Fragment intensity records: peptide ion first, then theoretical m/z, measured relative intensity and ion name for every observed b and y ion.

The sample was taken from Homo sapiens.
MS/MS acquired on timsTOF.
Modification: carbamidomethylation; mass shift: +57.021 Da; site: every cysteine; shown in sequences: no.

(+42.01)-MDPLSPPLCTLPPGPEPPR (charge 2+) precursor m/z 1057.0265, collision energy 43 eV
mz 289.085 intensity 333 b2
mz 369.224 intensity 714 y3
mz 386.138 intensity 721 b3
mz 499.222 intensity 365 b4
mz 586.254 intensity 595 b5
mz 595.320 intensity 357 y5
mz 652.341 intensity 317 y6
mz 749.394 intensity 555 y7
mz 846.447 intensity 896 y8
mz 893.444 intensity 959 b8
mz 959.531 intensity 262 y9
mz 1053.474 intensity 476 b9
mz 1060.579 intensity 738 y10
mz 1154.522 intensity 476 b10
mz 1220.609 intensity 507 y11
mz 1267.606 intensity 619 b11
mz 1364.659 intensity 491 b12
mz 1430.746 intensity 999 y13
mz 1527.799 intensity 166 y14

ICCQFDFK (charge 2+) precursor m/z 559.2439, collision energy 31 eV
mz 294.181 intensity 826 y2
mz 556.277 intensity 449 y4
mz 684.335 intensity 805 y5
mz 824.307 intensity 377 b6
mz 844.366 intensity 999 y6
mz 1004.396 intensity 744 y7

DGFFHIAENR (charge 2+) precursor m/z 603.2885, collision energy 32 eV
mz 320.124 intensity 461 b3
mz 467.193 intensity 749 b4
mz 489.242 intensity 500 y4
mz 602.326 intensity 692 y5
mz 604.251 intensity 999 b5
mz 717.336 intensity 605 b6
mz 739.385 intensity 845 y6
mz 886.453 intensity 720 y7
mz 917.415 intensity 461 b8
mz 1033.521 intensity 327 y8

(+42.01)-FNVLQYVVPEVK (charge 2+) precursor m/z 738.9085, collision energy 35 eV
mz 304.129 intensity 634 b2
mz 403.198 intensity 690 b3
mz 472.277 intensity 528 y4
mz 516.282 intensity 422 b4
mz 571.345 intensity 544 y5
mz 644.340 intensity 999 b5
mz 670.413 intensity 536 y6
mz 807.404 intensity 569 b6
mz 833.477 intensity 804 y7
mz 906.472 intensity 414 b7
mz 961.535 intensity 268 y8
mz 1074.619 intensity 731 y9
mz 1173.688 intensity 503 y10